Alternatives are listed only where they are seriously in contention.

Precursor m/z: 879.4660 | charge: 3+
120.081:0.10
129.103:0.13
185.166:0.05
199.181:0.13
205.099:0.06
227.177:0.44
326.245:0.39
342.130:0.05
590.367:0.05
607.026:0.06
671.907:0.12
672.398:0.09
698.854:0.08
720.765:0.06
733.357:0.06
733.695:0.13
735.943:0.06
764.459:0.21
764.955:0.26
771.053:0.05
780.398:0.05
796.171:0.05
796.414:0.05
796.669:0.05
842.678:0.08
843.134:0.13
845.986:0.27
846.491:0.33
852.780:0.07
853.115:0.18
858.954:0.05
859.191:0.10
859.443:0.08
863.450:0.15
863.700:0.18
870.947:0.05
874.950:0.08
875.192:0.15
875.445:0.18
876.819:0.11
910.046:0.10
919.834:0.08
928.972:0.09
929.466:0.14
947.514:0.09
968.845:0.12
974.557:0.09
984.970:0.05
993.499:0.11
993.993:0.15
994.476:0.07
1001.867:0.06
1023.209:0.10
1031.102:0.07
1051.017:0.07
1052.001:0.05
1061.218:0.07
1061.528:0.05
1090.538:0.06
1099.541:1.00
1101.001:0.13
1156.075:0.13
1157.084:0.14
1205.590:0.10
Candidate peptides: {"LLVLPDETPVYPGHGESTTIGRER": "strong, 90%"}
Chemical formula: C116H186N32O38 | Matched intensity: 39% | Bond coverage: 9 of 23 | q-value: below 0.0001 | Protein's organism: Acididesulfobacillus acetoxydans | Observed mass: 2635.376 Da
Peak labels:
120.081:0.10 ?
129.103:0.13 ?
185.166:0.05 ?
199.181:0.13 a2
205.099:0.06 ?
227.177:0.44 b2
326.245:0.39 b3
342.130:0.05 int(PDE)
590.367:0.05 ?
607.026:0.06 ?
671.907:0.12 ?
672.398:0.09 ?
698.854:0.08 y13++
720.765:0.06 ?
733.357:0.06 ?
733.695:0.13 ?
735.943:0.06 ?
764.459:0.21 ?
764.955:0.26 ?
771.053:0.05 y21+++
780.398:0.05 y14++
796.171:0.05 ?
796.414:0.05 ?
796.669:0.05 ?
842.678:0.08 ?
843.134:0.13 ?
845.986:0.27 ?
846.491:0.33 ?
852.780:0.07 ?
853.115:0.18 ?
858.954:0.05 ?
859.191:0.10 ?
859.443:0.08 b16++
863.450:0.15 ?
863.700:0.18 ?
870.947:0.05 ?
874.950:0.08 ?
875.192:0.15 ?
875.445:0.18 ?
876.819:0.11 ?
910.046:0.10 ?
919.834:0.08 ?
928.972:0.09 y17++
929.466:0.14 y17++ isotope
947.514:0.09 ?
968.845:0.12 ?
974.557:0.09 ?
984.970:0.05 y18-NH3++
993.499:0.11 y18++
993.993:0.15 y18++ isotope
994.476:0.07 ?
1001.867:0.06 ?
1023.209:0.10 ?
1031.102:0.07 ?
1051.017:0.07 y19++
1052.001:0.05 ?
1061.218:0.07 ?
1061.528:0.05 ?
1090.538:0.06 y20-H2O++
1099.541:1.00 y20++
1101.001:0.13 ?
1156.075:0.13 y21++
1157.084:0.14 ?
1205.590:0.10 y22++

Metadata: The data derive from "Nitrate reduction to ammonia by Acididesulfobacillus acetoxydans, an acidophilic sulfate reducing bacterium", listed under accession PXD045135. The sample analysed here came from Acididesulfobacillus acetoxydans. The sample: strain: DSM 29876; material: cells; medium: anoxic basal medium with glycerol and yeast extract; time: mid-exponential phase; treatment: sulfate as electron acceptor (20 mM sulfate). Protein digestion was performed with trypsin. Fragmentation: HCD; instrument: Orbitrap Exploris 480.